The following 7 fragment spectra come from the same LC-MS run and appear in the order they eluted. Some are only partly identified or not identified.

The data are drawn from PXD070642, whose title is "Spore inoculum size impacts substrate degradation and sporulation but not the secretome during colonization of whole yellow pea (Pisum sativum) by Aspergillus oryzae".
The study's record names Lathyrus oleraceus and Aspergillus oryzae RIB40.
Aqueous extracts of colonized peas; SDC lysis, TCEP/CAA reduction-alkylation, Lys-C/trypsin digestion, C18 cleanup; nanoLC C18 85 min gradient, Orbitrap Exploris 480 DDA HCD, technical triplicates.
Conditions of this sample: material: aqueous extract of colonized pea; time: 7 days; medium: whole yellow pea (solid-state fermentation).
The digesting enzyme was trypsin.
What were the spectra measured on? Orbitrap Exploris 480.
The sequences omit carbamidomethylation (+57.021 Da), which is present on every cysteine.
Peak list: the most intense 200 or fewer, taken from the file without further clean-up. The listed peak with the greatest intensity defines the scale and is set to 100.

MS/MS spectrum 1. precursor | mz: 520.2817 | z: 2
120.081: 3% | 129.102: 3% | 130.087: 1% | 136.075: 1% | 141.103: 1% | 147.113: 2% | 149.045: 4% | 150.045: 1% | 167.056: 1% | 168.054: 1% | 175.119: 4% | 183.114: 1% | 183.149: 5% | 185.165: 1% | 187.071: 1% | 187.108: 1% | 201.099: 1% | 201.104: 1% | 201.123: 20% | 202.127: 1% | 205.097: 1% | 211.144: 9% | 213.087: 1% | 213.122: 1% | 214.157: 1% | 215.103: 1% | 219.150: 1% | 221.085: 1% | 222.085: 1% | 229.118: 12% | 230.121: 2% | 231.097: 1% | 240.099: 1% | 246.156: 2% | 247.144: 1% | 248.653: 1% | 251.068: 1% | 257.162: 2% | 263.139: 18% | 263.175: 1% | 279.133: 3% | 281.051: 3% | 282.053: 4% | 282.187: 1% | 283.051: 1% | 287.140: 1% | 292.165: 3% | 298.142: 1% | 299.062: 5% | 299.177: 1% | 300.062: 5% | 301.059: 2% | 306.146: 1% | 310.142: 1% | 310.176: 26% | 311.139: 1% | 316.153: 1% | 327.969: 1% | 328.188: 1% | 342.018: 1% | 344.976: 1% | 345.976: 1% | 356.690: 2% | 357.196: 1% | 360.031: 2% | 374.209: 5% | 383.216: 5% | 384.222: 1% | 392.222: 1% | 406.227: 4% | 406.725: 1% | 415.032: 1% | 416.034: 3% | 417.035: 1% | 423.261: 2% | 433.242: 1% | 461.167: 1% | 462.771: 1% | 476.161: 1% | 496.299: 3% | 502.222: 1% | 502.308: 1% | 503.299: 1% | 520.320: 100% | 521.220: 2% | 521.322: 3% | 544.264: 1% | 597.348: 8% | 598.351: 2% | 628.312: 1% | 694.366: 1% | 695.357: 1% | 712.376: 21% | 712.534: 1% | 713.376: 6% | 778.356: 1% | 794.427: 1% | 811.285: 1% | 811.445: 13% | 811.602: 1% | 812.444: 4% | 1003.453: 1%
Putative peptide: DLVDTIHAR (prob. 0.99)
What each peak is: 175.119 [y1 +R], 246.156 [y2 +A], 383.216 [y3 +H], 496.299 [y4 +I], 248.653 [y4++], 597.348 [y5 +T], 299.177 [y5++], 712.376 [y6 +D], 356.690 [y6++], 811.445 [y7 +V], 406.227 [y7++], 462.771 [y8++ +L], 229.118 [b2 +DL], 328.188 [b3 +V], 544.264 [b5 +DT], 694.366 [y6-H2O], 695.357 [y6-NH3], 794.427 [y7-NH3], 310.176 [b3-H2O], 201.123 [a2], 187.108 [int(VD-CO)], 215.103 [int(VD)], 298.142 [int(VDT-H2O)], 316.153 [int(VDT)], 202.127 [a2 iso1], 230.121 [b2 iso1], 357.196 [y6++ iso1], 384.222 [y3 iso1], 406.725 [y7++ iso1], 598.351 [y5 iso1], 713.376 [y6 iso1], 812.444 [y7 iso1]

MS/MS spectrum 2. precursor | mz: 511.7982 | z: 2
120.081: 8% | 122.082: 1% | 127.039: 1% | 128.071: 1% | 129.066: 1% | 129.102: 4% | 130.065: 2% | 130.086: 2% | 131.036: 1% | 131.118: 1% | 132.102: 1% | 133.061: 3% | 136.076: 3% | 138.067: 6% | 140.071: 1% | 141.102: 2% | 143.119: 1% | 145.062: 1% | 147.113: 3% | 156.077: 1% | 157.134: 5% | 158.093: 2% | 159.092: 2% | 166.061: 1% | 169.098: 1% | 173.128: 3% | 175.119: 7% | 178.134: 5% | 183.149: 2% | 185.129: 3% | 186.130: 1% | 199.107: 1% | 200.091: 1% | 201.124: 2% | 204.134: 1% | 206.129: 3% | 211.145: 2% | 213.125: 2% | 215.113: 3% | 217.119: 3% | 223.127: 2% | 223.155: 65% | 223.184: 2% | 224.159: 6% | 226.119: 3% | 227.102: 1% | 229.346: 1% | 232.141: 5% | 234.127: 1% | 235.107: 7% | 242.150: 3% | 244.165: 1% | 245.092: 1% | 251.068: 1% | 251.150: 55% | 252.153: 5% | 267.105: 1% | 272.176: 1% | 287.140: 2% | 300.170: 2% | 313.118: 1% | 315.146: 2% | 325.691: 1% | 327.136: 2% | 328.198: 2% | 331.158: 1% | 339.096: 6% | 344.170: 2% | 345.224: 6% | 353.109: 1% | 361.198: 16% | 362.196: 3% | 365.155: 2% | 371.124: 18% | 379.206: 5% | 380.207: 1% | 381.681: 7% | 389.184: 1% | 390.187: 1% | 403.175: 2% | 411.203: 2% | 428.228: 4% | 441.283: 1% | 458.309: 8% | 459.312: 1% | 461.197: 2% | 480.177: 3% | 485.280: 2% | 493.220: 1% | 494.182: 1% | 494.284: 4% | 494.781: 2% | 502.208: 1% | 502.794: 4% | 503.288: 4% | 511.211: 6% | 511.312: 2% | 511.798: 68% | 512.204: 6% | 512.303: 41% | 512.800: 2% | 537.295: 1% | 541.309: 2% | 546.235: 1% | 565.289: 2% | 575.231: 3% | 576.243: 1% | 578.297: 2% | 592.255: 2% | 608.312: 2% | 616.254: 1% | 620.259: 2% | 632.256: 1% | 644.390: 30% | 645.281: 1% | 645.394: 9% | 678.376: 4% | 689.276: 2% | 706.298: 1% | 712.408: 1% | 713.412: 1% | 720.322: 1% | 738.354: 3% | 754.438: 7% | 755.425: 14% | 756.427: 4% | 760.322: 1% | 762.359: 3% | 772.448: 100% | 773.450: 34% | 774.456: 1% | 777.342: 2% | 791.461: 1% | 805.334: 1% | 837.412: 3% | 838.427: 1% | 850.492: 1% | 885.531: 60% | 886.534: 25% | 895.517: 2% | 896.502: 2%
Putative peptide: HLQWLLGR (prob. 0.50); or HIQWLLGR (prob. 0.50)
The I/L forms fit the peaks equally well.
What each peak is for the leading candidate: 175.119 [y1 +R], 232.141 [y2 +G], 345.224 [y3 +L], 458.309 [y4 +L], 644.390 [y5 +W], 772.448 [y6 +Q], 885.531 [y7 +L], 251.150 [b2 +HL], 379.206 [b3 +Q], 565.289 [b4 +W], 678.376 [b5 +L], 791.461 [b6 +L], 158.093 [y1-NH3], 215.113 [y2-NH3], 328.198 [y3-NH3], 441.283 [y4-NH3], 755.425 [y6-NH3], 361.198 [b3-H2O], 223.155 [a2], 537.295 [a4], 502.794 [parent-H2O++], 503.288 [parent-NH3++], 511.798 [parent++], 242.150 [int(LQ)], 272.176 [int(WL-CO)], 300.170 [int(WL)], 315.146 [int(QW)], 428.228 [int(LQW)], 159.092 [imm(W)], 224.159 [a2 iso1], 252.153 [b2 iso1], 380.207 [b3 iso1], 459.312 [y4 iso1], 512.303 [parent++ iso1], 512.800 [parent++ iso2], 645.394 [y5 iso1], 756.427 [y6-NH3 iso1], 773.450 [y6 iso1], 774.456 [y6 iso2], 886.534 [y7 iso1]

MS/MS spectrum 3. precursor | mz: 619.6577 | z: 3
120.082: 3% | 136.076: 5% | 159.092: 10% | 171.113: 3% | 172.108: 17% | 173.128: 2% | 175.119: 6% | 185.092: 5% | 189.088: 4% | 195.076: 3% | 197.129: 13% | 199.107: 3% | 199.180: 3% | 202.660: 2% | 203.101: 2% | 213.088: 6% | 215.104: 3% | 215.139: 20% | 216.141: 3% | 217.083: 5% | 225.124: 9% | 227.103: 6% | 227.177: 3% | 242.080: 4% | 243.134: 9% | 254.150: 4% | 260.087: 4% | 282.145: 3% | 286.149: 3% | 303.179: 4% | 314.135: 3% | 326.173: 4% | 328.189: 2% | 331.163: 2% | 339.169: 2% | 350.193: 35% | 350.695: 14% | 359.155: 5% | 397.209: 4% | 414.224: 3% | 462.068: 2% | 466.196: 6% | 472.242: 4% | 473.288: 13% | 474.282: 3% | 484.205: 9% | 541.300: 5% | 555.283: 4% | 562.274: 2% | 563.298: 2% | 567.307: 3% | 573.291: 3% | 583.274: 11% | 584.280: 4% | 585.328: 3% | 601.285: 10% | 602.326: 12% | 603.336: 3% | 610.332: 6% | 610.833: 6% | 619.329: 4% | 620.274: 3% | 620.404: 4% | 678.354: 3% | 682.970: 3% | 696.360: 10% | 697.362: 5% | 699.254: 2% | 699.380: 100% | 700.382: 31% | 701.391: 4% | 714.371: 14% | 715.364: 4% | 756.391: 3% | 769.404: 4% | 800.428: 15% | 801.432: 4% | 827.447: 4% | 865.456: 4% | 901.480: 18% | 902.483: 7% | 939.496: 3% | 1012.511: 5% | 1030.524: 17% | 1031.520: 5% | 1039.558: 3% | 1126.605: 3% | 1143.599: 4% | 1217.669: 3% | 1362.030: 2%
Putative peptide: ELGSDVLLETTPEAVQR (prob. 0.99)
What each peak is: 175.119 [y1 +R], 303.179 [y2 +Q], 473.288 [y4 +AV], 602.326 [y5 +E], 699.380 [y6 +P], 350.193 [y6++], 800.428 [y7 +T], 901.480 [y8 +T], 1030.524 [y9 +E], 1143.599 [y10 +L], 243.134 [b2 +EL], 601.285 [b6], 714.371 [b7 +L], 827.447 [b8 +L], 286.149 [y2-NH3], 1012.511 [y9-H2O], 563.298 [y10-H2O++], 225.124 [b2-H2O], 282.145 [b3-H2O], 484.205 [b5-H2O], 583.274 [b6-H2O], 696.360 [b7-H2O], 215.139 [a2], 573.291 [a6], 171.113 [int(LG)], 185.092 [int(TT-H2O)], 199.107 [int(TP)], 199.180 [int(LL-CO)], 203.101 [int(TT)], 215.104 [int(DV)], 227.103 [int(PE)], 227.177 [int(LL)], 242.080 [int(GSD-H2O)], 260.087 [int(GSD)], 328.189 [int(DVL)], 359.155 [int(GSDV)], 397.209 [int(PEAV)], 216.141 [a2 iso1], 350.695 [y6++ iso1], 584.280 [b6-H2O iso1], 697.362 [b7-H2O iso1], 700.382 [y6 iso1], 701.391 [y6 iso2], 801.432 [y7 iso1], 902.483 [y8 iso1], 1031.520 [y9 iso1]

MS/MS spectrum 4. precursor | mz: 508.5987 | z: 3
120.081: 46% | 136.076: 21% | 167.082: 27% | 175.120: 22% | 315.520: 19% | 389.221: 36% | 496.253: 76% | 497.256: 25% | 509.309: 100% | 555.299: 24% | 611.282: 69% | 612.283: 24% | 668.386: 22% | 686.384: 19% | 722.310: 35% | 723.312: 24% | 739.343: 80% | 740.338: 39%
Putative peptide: QLFPSIVQDGYTR (prob. 0.99)
What each peak is: 175.120 [y1 +R], 496.253 [y4 +GYT], 611.282 [y5 +D], 739.343 [y6 +Q], 389.221 [b3 +QLF], 686.384 [b6 +PSI], 722.310 [y6-NH3], 555.299 [b5-H2O], 668.386 [b6-H2O], 120.081 [imm(F)], 136.076 [imm(Y)], 497.256 [y4 iso1], 612.283 [y5 iso1], 723.312 [y6-NH3 iso1]

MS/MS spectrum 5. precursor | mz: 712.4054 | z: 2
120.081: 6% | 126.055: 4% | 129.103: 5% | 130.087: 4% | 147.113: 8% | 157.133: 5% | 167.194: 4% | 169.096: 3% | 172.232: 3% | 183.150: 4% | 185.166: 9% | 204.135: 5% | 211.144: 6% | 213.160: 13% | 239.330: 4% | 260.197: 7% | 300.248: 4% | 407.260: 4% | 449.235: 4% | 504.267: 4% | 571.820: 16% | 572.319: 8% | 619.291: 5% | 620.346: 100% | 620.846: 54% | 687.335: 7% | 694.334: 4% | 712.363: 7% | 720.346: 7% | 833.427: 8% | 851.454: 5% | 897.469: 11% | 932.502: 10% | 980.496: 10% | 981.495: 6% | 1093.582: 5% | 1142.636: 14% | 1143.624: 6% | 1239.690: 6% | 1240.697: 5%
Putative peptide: LAPPLVITDDEIK (prob. 0.99)
What each peak is: 147.113 [y1 +K], 260.197 [y2 +I], 504.267 [y4 +DE], 619.291 [y5 +D], 720.346 [y6 +T], 833.427 [y7 +I], 932.502 [y8 +V], 1142.636 [y10 +PL], 571.820 [y10++], 1239.690 [y11 +P], 620.346 [y11++], 129.103 [y1-H2O], 130.087 [y1-NH3], 157.133 [a2], 169.096 [int(AP)], 183.150 [int(PL-CO)], 185.166 [int(LV-CO)], 211.144 [int(PL)], 213.160 [int(LV)], 572.319 [y10++ iso1], 620.846 [y11++ iso1], 1240.697 [y11 iso1]

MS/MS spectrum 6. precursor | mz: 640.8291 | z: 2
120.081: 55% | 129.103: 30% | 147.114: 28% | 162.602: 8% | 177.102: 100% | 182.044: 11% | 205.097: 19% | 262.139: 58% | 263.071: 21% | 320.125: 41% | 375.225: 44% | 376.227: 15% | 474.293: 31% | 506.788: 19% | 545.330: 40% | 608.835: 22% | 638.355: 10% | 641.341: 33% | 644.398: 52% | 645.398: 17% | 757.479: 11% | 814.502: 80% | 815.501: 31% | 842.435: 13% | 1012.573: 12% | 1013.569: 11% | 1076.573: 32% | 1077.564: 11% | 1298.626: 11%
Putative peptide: GFDM(ox)GLVAVLDK (prob. 0.99)
What each peak is: 147.114 [y1 +K], 262.139 [y2 +D], 375.225 [y3 +L], 474.293 [y4 +V], 545.330 [y5 +A], 644.398 [y6 +V], 757.479 [y7 +L], 814.502 [y8 +G], 1076.573 [y10 +DM(ox)], 205.097 [b2 +GF], 320.125 [b3 +D], 129.103 [y1-H2O], 1012.573 [y10-CH4SO], 177.102 [a2], 608.835 [parent-CH4SO++], 263.071 [int(DM(ox))], 120.081 [imm(F)], 376.227 [y3 iso1], 645.398 [y6 iso1], 815.501 [y8 iso1], 1013.569 [y10-CH4SO iso1]

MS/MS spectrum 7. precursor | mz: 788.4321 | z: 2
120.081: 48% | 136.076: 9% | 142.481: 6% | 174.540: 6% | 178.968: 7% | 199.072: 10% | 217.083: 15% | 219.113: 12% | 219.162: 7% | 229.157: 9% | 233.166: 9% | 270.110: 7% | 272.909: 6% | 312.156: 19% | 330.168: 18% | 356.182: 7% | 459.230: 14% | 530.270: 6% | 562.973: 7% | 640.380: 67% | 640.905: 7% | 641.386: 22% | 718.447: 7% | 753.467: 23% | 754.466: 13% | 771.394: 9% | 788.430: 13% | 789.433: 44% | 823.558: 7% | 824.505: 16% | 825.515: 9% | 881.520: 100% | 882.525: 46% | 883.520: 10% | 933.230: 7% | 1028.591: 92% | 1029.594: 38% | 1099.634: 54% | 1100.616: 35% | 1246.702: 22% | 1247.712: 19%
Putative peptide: ESLFAFGALPLSAPR (prob. 0.99)
What each peak is: 640.380 [y6], 753.467 [y7 +L], 824.505 [y8 +A], 881.520 [y9 +G], 1028.591 [y10 +F], 1099.634 [y11 +A], 1246.702 [y12 +F], 217.083 [b2 +ES], 330.168 [b3 +L], 199.072 [b2-H2O], 312.156 [b3-H2O], 459.230 [b4-H2O], 530.270 [b5-H2O], 788.430 [parent++], 219.113 [int(FA)], 120.081 [imm(F)], 641.386 [y6 iso1], 754.466 [y7 iso1], 825.515 [y8 iso1], 882.525 [y9 iso1], 883.520 [y9 iso2], 1029.594 [y10 iso1], 1247.712 [y12 iso1]